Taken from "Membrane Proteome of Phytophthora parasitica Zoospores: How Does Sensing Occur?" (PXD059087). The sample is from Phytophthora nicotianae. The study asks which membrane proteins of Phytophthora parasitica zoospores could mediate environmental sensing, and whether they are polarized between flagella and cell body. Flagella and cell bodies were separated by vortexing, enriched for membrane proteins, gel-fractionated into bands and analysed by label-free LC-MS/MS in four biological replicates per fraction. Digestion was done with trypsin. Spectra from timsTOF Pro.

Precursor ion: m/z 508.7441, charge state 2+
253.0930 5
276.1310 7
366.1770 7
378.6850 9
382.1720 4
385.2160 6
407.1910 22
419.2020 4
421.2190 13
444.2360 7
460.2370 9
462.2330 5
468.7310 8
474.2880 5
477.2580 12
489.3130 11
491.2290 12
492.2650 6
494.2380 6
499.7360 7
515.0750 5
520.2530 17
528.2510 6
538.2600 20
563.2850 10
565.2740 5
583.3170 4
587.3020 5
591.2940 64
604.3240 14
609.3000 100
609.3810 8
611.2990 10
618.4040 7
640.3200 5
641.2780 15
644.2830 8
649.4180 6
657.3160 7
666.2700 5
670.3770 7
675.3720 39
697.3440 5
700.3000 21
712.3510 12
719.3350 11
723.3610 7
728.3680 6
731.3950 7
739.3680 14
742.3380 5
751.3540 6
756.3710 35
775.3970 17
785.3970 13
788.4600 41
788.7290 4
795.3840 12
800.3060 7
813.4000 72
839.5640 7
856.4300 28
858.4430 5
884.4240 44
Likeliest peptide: HDIATAFGAN [near certain, 98%]
Modifications: none
Chemical formula: C44H65N13O15
Cleavages seen: 7 of 9
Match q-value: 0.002
Neutral mass: 1015.474 Da
Peptide ends: one end was not made by the enzyme
Residues the ladder does not order: H1-D2, A4-T5
Fragment matches:
* 253.0930 = b2+
* 366.1770 = b3+
* 378.6850 = b7++
* 407.1910 = b8++
* 419.2020 = b4-H2O+
* 499.7360 = p-H2O++
* 520.2530 = b5-H2O+
* 538.2600 = b5+
* 591.2940 = b6-H2O+
* 609.3000 = b6+
* 728.3680 = a7+
* 756.3710 = b7+
* 785.3970 = a8+
* 795.3840 = b8-H2O+
* 813.4000 = b8+
* 856.4300 = a9+
* 884.4240 = b9+